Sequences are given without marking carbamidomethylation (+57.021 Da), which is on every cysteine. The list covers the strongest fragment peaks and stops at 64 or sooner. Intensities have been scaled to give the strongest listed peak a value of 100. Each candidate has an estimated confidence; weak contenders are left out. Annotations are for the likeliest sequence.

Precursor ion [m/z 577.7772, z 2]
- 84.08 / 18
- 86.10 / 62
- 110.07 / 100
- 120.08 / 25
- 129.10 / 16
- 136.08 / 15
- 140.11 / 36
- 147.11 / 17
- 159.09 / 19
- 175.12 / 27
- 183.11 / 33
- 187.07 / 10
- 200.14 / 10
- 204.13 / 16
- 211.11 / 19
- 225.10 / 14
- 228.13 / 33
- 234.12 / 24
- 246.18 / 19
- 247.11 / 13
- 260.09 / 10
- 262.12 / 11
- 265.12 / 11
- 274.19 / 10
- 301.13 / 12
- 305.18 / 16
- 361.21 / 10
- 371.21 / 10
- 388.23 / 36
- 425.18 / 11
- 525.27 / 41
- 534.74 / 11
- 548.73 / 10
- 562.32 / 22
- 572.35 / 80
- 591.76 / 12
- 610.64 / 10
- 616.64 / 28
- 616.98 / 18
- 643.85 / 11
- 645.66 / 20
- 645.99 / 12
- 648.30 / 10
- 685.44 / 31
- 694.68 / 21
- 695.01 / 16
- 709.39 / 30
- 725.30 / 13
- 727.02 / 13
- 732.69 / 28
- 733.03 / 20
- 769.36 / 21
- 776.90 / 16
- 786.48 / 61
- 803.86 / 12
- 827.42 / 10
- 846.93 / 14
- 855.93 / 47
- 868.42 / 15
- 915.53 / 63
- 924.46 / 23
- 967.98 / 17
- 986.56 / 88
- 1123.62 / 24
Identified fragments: 84.08 K-NH3 immonium, 129.10 y1-H2O, 136.08 Y immonium, 147.11 y1, 159.09 W immonium, 204.13 y2, 260.09 b3, 305.18 y3, 525.27 y5, 709.39 y6
Matches:
1. SGDWK[Propionyl]GYTGK [0.40]
2. other [0.60]
Observed mass: 1153.540 Da

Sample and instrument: Organisms in this study: Escherichia coli and Homo sapiens. Sample details: strain: A549; material: cells; treatment: no fixation; dose: 1 mM labeling reagent; time: 30 min labeling; medium: Ham's F-12K with 10% FBS. Proteolysis: trypsin. These are HCD spectra acquired on Orbitrap Eclipse.